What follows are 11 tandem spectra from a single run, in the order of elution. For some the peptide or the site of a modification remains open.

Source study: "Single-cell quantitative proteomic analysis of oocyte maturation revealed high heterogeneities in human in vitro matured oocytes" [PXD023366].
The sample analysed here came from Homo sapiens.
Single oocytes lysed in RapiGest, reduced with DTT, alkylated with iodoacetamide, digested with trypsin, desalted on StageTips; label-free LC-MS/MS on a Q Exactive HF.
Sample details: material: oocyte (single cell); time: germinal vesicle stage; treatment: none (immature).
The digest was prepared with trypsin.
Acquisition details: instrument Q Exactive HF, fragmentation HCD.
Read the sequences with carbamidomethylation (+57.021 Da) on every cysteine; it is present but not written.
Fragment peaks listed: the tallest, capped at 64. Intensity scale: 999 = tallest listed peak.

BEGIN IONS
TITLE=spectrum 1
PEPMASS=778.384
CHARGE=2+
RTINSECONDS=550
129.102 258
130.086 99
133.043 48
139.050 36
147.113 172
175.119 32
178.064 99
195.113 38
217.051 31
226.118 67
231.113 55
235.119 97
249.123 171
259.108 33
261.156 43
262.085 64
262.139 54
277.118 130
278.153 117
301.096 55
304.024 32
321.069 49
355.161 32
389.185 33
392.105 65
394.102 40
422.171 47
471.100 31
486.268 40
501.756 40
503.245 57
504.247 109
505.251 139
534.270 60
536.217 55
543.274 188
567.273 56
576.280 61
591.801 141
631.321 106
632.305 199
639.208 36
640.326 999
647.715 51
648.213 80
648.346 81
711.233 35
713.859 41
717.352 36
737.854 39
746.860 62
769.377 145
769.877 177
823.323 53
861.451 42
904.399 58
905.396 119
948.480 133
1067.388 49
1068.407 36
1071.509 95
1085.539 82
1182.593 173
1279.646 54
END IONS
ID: EFPPHSTKPQEMK
Estimated probability: 0.99
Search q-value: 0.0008
Fragment annotation: 640.326: y(11)²⁺, 129.102: y(1)-H2O, 632.305: y(5), 543.274: y(9)²⁺, 769.877: parent-H2O²⁺ isotope, 1182.593: y(10), 147.113: y(1), 249.123: a(2), 769.377: parent-H2O²⁺, 591.801: y(10)²⁺, 948.480: y(8), 277.118: b(2), 278.153: y(2), 631.321: y(11)-H2O²⁺, 130.086: y(1)-NH3, 235.119: internal-PH, 1085.539: y(9), 648.346: internal-PPHSTK, 226.118: internal-PQ, 534.270: y(9)-H2O²⁺, 1279.646: y(11), 861.451: y(7), 713.859: y(12)²⁺, 195.113: internal-PP, 259.108: b(2)-H2O, 389.185: y(3)-H2O, 355.161: internal-PQE

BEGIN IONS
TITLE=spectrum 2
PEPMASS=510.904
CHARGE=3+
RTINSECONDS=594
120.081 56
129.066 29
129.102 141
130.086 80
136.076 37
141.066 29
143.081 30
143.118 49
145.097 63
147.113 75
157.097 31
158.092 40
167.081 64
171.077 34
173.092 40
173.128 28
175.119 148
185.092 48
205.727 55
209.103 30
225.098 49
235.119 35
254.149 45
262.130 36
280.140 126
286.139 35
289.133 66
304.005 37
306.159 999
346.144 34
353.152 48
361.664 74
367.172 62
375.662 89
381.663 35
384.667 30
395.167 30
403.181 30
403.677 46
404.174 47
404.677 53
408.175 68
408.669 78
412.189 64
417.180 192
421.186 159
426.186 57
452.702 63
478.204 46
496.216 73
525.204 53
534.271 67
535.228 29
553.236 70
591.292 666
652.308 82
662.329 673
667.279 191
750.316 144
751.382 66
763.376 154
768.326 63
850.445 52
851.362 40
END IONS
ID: AAHSEGNTTAGLDMR
Estimated probability: 0.99
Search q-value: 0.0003
Fragment annotation: 306.159: y(2), 662.329: y(6), 591.292: y(5), 417.180: internal-GLDM, 667.279: b(7), 421.186: y(3), 763.376: y(7), 175.119: y(1), 750.316: b(8)-H2O, 280.140: b(3), 375.662: b(8)-H2O²⁺, 496.216: b(5), 553.236: b(6), 534.271: y(4), 289.133: y(2)-NH3, 768.326: b(8), 145.097: internal-TA-CO, 367.172: b(4), 426.186: b(9)-H2O²⁺, 225.098: internal-HS, 478.204: b(5)-H2O, 158.092: y(1)-NH3, 173.092: internal-TA, 851.362: b(9)-H2O, 262.130: b(3)-H2O, 286.139: internal-GLD, 384.667: b(8)²⁺, 143.081: b(2), 209.103: internal-AH, 129.066: internal-AG, 535.228: b(6)-H2O

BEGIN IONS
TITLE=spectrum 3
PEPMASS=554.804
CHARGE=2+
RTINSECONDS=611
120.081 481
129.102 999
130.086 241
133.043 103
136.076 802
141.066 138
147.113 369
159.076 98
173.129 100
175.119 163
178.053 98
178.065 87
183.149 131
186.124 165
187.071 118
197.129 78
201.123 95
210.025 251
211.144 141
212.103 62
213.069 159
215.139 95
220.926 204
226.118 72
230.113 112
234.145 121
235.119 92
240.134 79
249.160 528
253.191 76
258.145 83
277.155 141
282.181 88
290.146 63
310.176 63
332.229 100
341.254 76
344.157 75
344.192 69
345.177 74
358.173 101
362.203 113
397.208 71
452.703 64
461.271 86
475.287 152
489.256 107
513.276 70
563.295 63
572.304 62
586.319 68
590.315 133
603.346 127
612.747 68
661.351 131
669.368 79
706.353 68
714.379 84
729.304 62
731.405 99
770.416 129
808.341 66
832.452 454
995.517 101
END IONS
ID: IYTQQIQSK
Estimated probability: 0.99
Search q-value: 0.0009
Fragment annotation: 129.102: y(1)-H2O, 136.076: imm Y, 249.160: a(2), 832.452: y(7), 147.113: y(1), 130.086: y(1)-NH3, 475.287: y(4), 277.155: b(2), 603.346: y(5), 234.145: y(2), 362.203: y(3), 489.256: y(8)-H2O²⁺, 358.173: internal-TQQ, 995.517: y(8), 731.405: y(6), 714.379: y(6)-NH3, 345.177: y(3)-NH3, 344.192: y(3)-H2O, 586.319: y(5)-NH3

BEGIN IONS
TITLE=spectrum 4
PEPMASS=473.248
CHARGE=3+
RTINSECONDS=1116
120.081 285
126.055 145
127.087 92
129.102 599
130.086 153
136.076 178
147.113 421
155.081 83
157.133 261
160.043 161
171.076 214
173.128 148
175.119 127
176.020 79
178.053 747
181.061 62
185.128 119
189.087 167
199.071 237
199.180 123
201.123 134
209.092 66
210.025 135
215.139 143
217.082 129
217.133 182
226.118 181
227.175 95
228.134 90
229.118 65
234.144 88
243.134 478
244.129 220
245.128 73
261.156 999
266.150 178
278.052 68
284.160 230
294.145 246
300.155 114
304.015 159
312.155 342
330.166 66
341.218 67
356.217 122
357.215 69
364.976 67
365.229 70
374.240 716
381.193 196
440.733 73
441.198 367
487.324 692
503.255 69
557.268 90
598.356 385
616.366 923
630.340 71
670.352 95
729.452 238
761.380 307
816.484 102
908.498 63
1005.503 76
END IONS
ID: ALDLPFPSHHQR
Estimated probability: 0.90
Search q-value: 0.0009
Fragment annotation: 761.380: y(6), 120.081: imm F, 157.133: a(2), 381.193: y(6)²⁺, 175.119: y(1), 185.128: b(2), 300.155: b(3), 1005.503: y(8), 503.255: y(8)²⁺

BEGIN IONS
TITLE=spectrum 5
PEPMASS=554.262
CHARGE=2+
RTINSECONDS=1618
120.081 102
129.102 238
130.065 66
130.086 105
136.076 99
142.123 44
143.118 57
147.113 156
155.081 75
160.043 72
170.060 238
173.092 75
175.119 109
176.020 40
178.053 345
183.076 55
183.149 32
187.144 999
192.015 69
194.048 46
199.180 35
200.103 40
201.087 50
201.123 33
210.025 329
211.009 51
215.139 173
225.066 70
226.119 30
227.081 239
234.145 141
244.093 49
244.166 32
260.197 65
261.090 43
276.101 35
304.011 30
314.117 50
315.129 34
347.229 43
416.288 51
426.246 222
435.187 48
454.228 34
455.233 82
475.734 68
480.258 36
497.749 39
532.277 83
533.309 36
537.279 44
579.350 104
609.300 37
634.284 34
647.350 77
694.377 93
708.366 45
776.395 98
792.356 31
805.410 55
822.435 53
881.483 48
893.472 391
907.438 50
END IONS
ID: EAMENWISK
Estimated probability: 0.99
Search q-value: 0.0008
Fragment annotation: 129.102: y(1)-H2O, 147.113: y(1), 234.145: y(2), 130.086: y(1)-NH3, 776.395: y(6), 647.350: y(5), 173.092: a(2), 183.076: b(2)-H2O, 201.087: b(2), 314.117: b(3)-H2O, 907.438: y(7), 347.229: y(3), 533.309: y(4)
Probable second peptide in the scan: TIAQDYGVLK (2+, m/z 554.31): 215.139: b(2), 260.197: y(2), 416.288: y(4), 579.350: y(5), 694.377: y(6), 822.435: y(7), 893.472: y(8)

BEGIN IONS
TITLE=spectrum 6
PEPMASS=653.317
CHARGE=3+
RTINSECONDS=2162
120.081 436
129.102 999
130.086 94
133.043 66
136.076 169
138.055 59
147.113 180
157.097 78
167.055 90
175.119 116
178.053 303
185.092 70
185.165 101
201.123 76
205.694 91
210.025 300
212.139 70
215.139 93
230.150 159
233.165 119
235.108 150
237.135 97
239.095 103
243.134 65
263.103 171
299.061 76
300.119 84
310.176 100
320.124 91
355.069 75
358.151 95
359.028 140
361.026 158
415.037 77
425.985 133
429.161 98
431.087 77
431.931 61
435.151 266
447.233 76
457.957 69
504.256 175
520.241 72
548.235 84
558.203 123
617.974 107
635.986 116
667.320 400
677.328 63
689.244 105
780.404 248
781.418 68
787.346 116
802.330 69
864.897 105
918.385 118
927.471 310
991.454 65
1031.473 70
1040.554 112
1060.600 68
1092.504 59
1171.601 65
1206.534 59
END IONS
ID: TKPSDEEMLFIYGHYK
Estimated probability: 0.99
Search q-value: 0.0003
Fragment annotation: 129.102: y(1)-H2O, 120.081: imm F, 667.320: y(5), 927.471: y(7), 780.404: y(6), 147.113: y(1), 504.256: y(4), 136.076: imm Y, 230.150: b(2), 558.203: internal-PSDEE, 918.385: b(8), 787.346: b(7), 1040.554: y(8), 864.897: y(14)²⁺, 689.244: internal-PSDEEM, 310.176: y(2), 429.161: internal-PSDE, 358.151: internal-YGH, 130.086: y(1)-NH3, 300.119: internal-PSD, 447.233: y(3), 1031.473: b(9), 212.139: b(2)-H2O, 1171.601: y(9)

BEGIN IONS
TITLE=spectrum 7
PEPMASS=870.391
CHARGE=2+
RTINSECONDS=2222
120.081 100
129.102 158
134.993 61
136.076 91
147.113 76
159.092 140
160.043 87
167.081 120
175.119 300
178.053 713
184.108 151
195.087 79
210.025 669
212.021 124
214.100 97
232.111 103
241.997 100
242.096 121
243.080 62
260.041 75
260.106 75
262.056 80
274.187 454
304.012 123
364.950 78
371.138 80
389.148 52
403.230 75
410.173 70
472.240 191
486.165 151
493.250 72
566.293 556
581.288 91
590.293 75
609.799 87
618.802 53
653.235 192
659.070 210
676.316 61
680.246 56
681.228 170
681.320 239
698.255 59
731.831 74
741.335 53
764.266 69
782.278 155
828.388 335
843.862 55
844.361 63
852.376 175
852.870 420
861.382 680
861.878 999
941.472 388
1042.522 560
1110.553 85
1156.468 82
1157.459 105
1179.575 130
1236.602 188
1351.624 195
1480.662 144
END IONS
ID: QMEDGHTLFDYEVR
Estimated probability: 0.99
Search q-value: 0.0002
Fragment annotation: 861.878: parent-NH3²⁺, 861.382: parent-H2O²⁺, 1042.522: y(8), 566.293: y(4), 274.187: y(2), 941.472: y(7), 828.388: y(6), 175.119: y(1), 681.320: y(5), 1351.624: y(11), 1236.602: y(10), 681.228: b(6)-NH3, 782.278: b(7)-NH3, 486.165: b(4)-H2O, 1480.662: y(12), 1179.575: y(9), 242.096: b(2)-H2O, 1157.459: b(10)-NH3, 232.111: a(2), 120.081: imm F, 581.288: y(9)-H2O²⁺, 136.076: imm Y, 609.799: y(10)-H2O²⁺, 1156.468: b(10)-H2O, 371.138: b(3)-H2O, 195.087: internal-GH, 590.293: y(9)²⁺, 260.106: b(2), 403.230: y(3), 731.831: y(12)-H2O²⁺, 243.080: b(2)-NH3, 676.316: y(11)²⁺, 698.255: b(6), 680.246: b(6)-H2O, 618.802: y(10)²⁺, 389.148: b(3)

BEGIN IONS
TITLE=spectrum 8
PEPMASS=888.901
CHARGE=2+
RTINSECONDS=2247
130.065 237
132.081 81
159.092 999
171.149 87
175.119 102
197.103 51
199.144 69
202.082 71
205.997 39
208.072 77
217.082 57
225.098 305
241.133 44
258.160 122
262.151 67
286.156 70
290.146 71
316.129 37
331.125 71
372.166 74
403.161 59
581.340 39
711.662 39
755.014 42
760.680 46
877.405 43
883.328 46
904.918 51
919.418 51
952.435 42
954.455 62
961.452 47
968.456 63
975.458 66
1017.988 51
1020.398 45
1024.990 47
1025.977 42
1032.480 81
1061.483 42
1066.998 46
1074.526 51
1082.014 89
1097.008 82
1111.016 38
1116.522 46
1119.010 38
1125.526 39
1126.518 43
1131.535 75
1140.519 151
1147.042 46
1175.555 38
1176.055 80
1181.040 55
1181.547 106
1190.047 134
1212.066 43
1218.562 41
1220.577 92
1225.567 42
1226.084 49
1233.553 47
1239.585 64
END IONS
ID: VVIDGSWHSFDEDDR
Estimated probability: 0.90
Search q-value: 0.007
Fragment annotation: 159.092: imm W, 175.119: y(1), 171.149: a(2), 372.166: internal-HSF, 290.146: y(2), 199.144: b(2), 1020.398: y(8), 1225.567: b(11)-H2O

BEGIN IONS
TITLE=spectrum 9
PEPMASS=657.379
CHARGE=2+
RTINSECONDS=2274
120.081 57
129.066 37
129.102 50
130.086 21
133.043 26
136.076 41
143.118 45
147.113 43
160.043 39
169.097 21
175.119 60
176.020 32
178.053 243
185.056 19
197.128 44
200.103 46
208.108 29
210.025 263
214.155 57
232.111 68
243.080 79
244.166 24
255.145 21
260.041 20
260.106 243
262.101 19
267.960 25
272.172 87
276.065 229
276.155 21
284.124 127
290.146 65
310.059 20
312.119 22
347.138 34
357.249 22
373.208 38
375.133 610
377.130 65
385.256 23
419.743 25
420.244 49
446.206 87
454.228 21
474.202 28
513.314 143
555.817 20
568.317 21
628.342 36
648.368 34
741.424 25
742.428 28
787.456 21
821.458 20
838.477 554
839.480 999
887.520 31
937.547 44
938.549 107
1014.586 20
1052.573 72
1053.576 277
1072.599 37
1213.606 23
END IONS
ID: QIGQSALNIIEK
Estimated probability: 0.70
Close rivals: GAAVNLTLVTPEK selected as M+1 0.10; another sequence or form 0.20
Fragment annotation (first sequence): 214.155: a(2), 129.102: y(1)-H2O, 147.113: y(1), 1072.599: y(10), 648.368: parent-H2O²⁺, 887.520: y(8), 276.155: y(2), 130.086: y(1)-NH3
Probable second peptide in the scan: VCDVPLDQLPR (2+, m/z 656.34): 175.119: y(1), 260.106: b(2), 272.172: y(2), 375.133: b(3), 385.256: y(3), 474.202: b(4), 513.314: y(4), 628.342: y(5), 741.424: y(6), 838.477: y(7), 937.547: y(8), 1052.573: y(9)

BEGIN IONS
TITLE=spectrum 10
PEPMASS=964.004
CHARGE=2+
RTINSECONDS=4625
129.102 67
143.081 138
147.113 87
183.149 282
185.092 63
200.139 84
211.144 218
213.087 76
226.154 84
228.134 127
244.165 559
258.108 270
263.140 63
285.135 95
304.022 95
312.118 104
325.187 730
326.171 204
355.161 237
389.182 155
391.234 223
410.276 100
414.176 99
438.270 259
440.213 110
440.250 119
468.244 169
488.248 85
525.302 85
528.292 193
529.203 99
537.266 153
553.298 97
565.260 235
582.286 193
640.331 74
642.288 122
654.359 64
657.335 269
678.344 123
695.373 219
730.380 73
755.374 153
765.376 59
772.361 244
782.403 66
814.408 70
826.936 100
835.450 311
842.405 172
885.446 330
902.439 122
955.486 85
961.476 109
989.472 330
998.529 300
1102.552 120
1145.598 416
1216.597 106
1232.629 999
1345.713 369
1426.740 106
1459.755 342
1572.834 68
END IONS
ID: AADPLNLSFLLDEHFPK
Estimated probability: 0.99
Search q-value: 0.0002
Fragment annotation: 1232.629: y(10), 325.187: internal-PLN, 244.165: y(2), 1145.598: y(9), 1345.713: y(11), 1459.755: y(12), 885.446: y(7), 835.450: y(14)²⁺, 998.529: y(8), 183.149: internal-PL-CO, 258.108: b(3), 657.335: y(5), 438.270: internal-PLNL, 772.361: y(6), 355.161: b(4), 565.260: b(6)-NH3, 391.234: y(3), 695.373: b(7), 211.144: internal-PL, 326.171: internal-DPL, 582.286: b(6), 528.292: y(4), 468.244: b(5), 143.081: b(2), 228.134: internal-LN, 678.344: b(7)-NH3, 440.250: a(5), 440.213: internal-DPLN, 826.936: y(14)-NH3²⁺, 529.203: internal-DEHF, 414.176: internal-EHF, 285.135: internal-HF, 147.113: y(1), 525.302: internal-PLNLS, 955.486: parent-NH3²⁺, 226.154: y(2)-H2O, 200.139: internal-LN-CO, 213.087: internal-DP, 730.380: y(12)²⁺, 1572.834: y(13), 129.102: y(1)-H2O, 782.403: b(8), 185.092: internal-DP-CO, 765.376: b(8)-NH3

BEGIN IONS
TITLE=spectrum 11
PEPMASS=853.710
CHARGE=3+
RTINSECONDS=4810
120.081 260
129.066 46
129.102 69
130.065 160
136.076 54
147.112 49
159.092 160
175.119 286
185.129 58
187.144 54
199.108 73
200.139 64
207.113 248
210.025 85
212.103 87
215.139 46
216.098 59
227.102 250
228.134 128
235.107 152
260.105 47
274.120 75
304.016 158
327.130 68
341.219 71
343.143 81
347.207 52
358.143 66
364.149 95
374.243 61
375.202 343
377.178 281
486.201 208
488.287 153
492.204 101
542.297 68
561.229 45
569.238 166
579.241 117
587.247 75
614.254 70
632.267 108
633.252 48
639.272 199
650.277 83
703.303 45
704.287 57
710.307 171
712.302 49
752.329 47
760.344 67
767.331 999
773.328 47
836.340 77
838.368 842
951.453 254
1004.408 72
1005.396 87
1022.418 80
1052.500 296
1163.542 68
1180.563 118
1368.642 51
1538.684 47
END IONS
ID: SFENTAADWPEMQTLAGAFDSDR
Estimated probability: 0.99
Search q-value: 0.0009
Fragment annotation: 767.331: y(7), 838.368: y(8), 1052.500: y(10), 175.119: y(1), 377.178: y(3), 120.081: imm F, 951.453: y(9), 227.102: internal-PE, 207.113: a(2), 486.201: internal-PEMQ, 639.272: y(5), 710.307: y(6), 159.092: imm W, 235.107: b(2), 1180.563: y(11), 579.241: b(5), 632.267: b(6)-H2O, 492.204: y(4), 364.149: b(3), 1005.396: b(9)-NH3, 650.277: b(6), 1022.418: b(9), 836.340: b(8), 587.247: internal-PEMQT, 199.108: internal-PE-CO, 1004.408: b(9)-H2O, 760.344: y(14)-H2O²⁺, 358.143: internal-PEM, 216.098: internal-NT, 185.129: internal-LA, 704.287: b(7)-NH3, 187.144: internal-TL-CO, 633.252: b(6)-NH3, 260.105: internal-MQ, 215.139: internal-TL, 129.066: internal-AG, 561.229: b(5)-H2O, 703.303: b(7)-H2O